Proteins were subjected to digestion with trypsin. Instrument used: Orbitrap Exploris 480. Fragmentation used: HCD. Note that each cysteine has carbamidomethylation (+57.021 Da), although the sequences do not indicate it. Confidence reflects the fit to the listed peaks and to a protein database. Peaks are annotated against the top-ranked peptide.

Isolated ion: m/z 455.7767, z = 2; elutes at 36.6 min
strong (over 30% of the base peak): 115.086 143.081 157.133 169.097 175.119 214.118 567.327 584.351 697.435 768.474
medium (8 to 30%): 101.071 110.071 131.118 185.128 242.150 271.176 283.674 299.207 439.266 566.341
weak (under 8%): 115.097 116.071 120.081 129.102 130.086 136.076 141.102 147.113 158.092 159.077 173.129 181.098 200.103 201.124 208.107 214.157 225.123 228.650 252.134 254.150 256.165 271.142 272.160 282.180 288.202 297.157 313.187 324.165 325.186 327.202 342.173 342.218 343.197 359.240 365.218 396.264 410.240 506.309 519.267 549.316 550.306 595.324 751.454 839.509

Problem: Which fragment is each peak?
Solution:
y(1) +R: 175.12
y(2) +I: 288.20
y(3) +A: 359.24
y(4)++ +P: 228.65
y(5) +Q: 584.35
y(6) +I: 697.44
y(7) +A: 768.47
y(8) +A: 839.51
b(2) +AA: 143.08
b(3) +A: 214.12
b(4) +I: 327.20
y(1)-NH3: 158.09
y(2)-NH3: 271.18
y(4)-NH3: 439.27
y(5)-NH3: 567.33
a(2): 115.09
a(4): 299.21
internal PA-CO: 141.10
internal AI-CO: 157.13
internal PA: 169.10
internal AI: 185.13
internal IQ-CO: 214.16
internal IQ: 242.15
internal AAI: 256.17
internal PAI: 282.18
internal QPA: 297.16
internal AIQ: 313.19
internal AIQP: 410.24
immonium Q: 101.07

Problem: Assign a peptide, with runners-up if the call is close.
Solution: AAAIQPAIR (firm)